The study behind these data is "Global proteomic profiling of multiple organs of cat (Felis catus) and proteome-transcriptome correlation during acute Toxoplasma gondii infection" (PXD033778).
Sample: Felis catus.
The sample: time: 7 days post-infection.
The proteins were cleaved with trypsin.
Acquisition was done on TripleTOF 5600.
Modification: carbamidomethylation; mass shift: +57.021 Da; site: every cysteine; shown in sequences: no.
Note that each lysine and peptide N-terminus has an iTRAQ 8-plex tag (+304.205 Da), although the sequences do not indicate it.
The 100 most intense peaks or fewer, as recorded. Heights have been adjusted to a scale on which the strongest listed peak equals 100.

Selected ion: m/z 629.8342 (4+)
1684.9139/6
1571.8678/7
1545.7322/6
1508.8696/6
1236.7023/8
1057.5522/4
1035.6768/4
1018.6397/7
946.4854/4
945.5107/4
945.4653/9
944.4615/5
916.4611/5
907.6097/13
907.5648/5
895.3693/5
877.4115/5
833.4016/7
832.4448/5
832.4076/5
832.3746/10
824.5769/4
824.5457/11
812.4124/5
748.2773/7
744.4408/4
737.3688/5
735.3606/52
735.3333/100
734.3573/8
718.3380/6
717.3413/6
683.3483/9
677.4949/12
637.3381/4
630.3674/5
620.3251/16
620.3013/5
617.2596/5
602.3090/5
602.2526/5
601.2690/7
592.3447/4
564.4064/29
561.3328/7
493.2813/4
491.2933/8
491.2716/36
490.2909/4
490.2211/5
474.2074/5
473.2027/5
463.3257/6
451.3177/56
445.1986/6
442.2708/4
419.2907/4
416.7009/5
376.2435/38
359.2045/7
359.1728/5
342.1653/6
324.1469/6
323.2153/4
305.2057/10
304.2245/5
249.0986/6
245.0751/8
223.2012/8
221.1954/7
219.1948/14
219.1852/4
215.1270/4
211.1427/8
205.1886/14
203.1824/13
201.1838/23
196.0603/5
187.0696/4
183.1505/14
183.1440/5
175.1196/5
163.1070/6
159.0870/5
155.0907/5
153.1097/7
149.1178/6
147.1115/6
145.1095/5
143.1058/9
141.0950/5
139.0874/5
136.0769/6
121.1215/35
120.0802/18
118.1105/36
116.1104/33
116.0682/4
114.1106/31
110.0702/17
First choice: ADEDPIMGFHQM[Oxidation]FLLK
Match probability: 95%
PTMs: oxidation on M12
Elemental formula: C100[13C]14H178N26[15N]2O31S2
Mass error: +0.5 ppm
Backbone bonds with an ion: 12 of 15
From protein: NTF2-related export protein (NUTF2, A0ABI7W8F0)
Residues: 114-129
Assignments: 735.3333 b4, 451.3177 y1, 376.2435 b1, 118.1105 reporter ion, 491.2716 b2, 121.1215 reporter ion, 116.1104 reporter ion, 114.1106 reporter ion, 564.4064 y2, 110.0702 immonium H, 620.3251 b3, 183.1505 int. PI-CO, 677.4949 y3, 824.5457 y4, 945.4653 b6, 245.0751 int. DE, 211.1427 int. PI, 1236.7023 y7, 1571.8678 y10, 1545.7322 b11, 1684.9139 y11, 717.3413 b4-H2O, 602.3090 b3-H2O, 832.4076 b5